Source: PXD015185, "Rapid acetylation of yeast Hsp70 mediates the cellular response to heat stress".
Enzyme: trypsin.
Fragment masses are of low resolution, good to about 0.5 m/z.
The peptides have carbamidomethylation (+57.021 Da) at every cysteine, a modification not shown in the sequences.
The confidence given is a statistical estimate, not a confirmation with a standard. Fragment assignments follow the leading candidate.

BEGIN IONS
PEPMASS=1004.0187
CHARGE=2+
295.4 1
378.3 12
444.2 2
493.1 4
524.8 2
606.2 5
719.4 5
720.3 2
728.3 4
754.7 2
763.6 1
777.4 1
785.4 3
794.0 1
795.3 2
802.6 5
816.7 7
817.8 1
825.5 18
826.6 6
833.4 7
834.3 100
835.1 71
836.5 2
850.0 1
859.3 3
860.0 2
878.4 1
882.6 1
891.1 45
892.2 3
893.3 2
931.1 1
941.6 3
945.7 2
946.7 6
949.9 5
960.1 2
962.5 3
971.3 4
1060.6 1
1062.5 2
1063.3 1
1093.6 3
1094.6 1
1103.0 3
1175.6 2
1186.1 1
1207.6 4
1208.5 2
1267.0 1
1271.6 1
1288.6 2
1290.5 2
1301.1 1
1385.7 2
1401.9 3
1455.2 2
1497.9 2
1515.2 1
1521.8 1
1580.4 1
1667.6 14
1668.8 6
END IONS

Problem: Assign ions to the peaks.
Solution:
* 378.3 = y3
* 493.1 = y4
* 606.2 = y5
* 719.4 = y6
* 833.4 = y7
* 946.7 = y8
* 1093.6 = y9
* 1207.6 = y10
* 728.3 = y12++
* 1667.6 = y14
* 834.3 = y14++
* 891.1 = y15++
* 1288.6 = b11
* 1401.9 = b12
* 1290.5 = y11-H2O
* 825.5 = y14-H2O++
* 720.3 = y6 M+1
* 1094.6 = y9 M+1
* 1208.5 = y10 M+1

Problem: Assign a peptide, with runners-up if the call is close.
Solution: IIIPDM[Oxidation]TNFLNILDCAK
Match confidence: 99%